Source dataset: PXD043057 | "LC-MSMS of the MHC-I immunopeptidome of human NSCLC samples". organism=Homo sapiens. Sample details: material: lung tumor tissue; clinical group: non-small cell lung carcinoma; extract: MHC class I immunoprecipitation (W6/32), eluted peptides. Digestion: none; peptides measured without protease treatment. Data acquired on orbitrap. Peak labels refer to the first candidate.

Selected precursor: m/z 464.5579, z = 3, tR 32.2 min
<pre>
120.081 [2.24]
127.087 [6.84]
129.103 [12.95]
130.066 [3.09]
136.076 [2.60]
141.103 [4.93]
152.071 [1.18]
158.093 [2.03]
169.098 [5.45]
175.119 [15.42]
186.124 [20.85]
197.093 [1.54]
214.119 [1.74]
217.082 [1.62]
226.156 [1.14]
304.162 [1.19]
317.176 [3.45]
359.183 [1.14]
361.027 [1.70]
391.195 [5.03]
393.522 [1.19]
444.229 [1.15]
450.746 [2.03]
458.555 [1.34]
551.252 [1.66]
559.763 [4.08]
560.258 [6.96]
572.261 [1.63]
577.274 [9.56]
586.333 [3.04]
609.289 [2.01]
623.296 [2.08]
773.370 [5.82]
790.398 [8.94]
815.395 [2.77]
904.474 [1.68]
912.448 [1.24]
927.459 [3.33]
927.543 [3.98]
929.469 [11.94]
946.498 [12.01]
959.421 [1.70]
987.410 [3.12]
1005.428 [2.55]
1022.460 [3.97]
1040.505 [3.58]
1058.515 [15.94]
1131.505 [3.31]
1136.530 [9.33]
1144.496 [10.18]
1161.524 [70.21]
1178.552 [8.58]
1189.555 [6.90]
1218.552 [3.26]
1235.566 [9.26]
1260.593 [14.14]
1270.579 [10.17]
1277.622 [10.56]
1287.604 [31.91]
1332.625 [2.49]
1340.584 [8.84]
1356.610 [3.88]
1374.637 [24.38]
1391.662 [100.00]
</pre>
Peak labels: 175.119 is y1 +R, 304.162 is y2 +E, 391.195 is y3 +S, 577.274 is y4 +W, 790.398 is y6 +GR, 946.498 is y7 +R, 359.183 is y8+++ +E, 1178.552 is y9 +C, 393.522 is y9+++, 1277.622 is y10 +V, 214.119 is b2 +NV, 815.395 is b7, 158.093 is y1-NH3, 773.370 is y6-NH3, 929.469 is y7-NH3, 1058.515 is y8-NH3, 1161.524 is y9-NH3, 1260.593 is y10-NH3, 197.093 is b2-NH3, 186.124 is a2, 458.555 is p-H2O+++, 1391.662 is p, 217.082 is int SE
Top hit: NVCERGRWSER
Conf.: 0.99
Other candidates: none close
Modifications: none; Source protein: Protein sel-1 homolog 1 (SEL1L, Q9UBV2); Protein positions: 548-558; Measured neutral mass: 1390.652 Da